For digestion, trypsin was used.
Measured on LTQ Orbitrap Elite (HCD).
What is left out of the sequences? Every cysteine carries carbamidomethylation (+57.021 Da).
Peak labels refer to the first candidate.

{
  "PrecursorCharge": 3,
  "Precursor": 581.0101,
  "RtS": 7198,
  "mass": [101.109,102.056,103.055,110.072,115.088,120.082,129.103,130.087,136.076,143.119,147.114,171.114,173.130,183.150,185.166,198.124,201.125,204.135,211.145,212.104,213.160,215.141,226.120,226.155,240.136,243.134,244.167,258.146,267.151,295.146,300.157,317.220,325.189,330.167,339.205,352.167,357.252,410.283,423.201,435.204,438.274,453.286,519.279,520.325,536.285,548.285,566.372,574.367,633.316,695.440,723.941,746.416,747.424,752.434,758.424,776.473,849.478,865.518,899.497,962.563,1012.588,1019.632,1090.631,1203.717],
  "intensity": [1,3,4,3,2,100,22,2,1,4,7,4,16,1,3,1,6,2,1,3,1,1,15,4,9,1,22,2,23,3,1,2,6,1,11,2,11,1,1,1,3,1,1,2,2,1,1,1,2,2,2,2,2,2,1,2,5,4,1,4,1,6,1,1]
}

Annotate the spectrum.
147.11 -> y1 | 244.17 -> y2 | 357.25 -> y3 | 1019.63 -> y9 | 574.37 -> y10(2+) | 723.94 -> y13(2+) | 295.15 -> b2 | 352.17 -> b3 | 129.10 -> y1-18 | 130.09 -> y1-17 | 226.16 -> y2-18 | 267.15 -> a2 | 143.12 -> internal GL-28 | 171.11 -> internal GL | 183.15 -> internal IP-28 | 198.12 -> internal PQ-28 | 211.15 -> internal IP | 212.10 -> internal PN | 215.14 -> internal LE-28 | 226.12 -> internal PQ | 240.14 -> internal EK-18 | 243.13 -> internal LE | 258.15 -> internal EK | 300.16 -> internal GLE | 325.19 -> internal PNL | 339.21 -> internal IPQ | 438.27 -> internal PNLI | 453.29 -> internal KPNL | 101.11 -> imm K | 102.06 -> imm E | 120.08 -> imm F

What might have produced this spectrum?
FFGLEKPNLIPQIPK - 99%

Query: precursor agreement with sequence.
A theoretical m/z of 581.0064 puts the error at +6.3 ppm.

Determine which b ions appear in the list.
b2 and b3.

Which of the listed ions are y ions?
y1, y2, y3, y9, y10 and y13.

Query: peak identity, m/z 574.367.
The peak at m/z 574.367 is y10(2+): the last 10 residues (KPNLIPQIPK), charge 2+.